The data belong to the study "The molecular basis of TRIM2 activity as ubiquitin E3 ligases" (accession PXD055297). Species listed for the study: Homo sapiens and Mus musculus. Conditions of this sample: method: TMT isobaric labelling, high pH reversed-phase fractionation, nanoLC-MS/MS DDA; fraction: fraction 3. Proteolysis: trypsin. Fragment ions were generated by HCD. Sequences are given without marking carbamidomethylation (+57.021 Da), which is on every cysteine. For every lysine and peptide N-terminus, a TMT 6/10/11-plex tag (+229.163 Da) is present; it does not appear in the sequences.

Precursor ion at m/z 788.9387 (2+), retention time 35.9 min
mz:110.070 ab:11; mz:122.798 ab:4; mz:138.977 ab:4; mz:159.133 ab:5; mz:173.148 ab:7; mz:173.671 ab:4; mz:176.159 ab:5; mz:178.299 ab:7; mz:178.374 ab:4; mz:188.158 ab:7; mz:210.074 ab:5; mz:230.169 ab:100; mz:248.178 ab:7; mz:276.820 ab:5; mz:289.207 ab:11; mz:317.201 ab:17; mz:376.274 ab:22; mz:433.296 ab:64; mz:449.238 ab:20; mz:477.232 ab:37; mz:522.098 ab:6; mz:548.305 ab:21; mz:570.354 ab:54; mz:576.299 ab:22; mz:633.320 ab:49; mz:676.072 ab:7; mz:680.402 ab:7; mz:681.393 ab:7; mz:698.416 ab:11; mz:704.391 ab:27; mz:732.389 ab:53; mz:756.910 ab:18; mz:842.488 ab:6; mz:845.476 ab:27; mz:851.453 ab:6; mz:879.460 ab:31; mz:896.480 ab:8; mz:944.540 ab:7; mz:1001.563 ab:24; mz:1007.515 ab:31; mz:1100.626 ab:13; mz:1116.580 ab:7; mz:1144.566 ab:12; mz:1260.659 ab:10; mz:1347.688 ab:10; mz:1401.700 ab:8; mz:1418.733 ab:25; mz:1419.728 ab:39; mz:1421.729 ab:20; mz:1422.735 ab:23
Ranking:
* SCVGVFQHGK | 99%
Formula: C64[13C]8H115N17[15N]2O18S
Mass error: +2.0 ppm
Explained intensity: 74%
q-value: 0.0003
Cleavage: one end was not made by the enzyme
Fragment assignments: 110.070: imm(H) | 230.169: whole tag | 289.207: a1 | 317.201: b1 | 376.274: y1 | 433.296: y2 | 449.238: a2 | 477.232: b2 | 548.305: a3 | 570.354: y3 | 576.299: b3 | 633.320: b4 | 680.402: y4-18 | 681.393: y4-17 | 698.416: y4 | 704.391: a5 | 732.389: b5 | 845.476: y5 | 879.460: b6 | 944.540: y6 | 1001.563: y7 | 1007.515: b7 | 1100.626: y8 | 1116.580: a8 | 1144.566: b8 | 1260.659: y9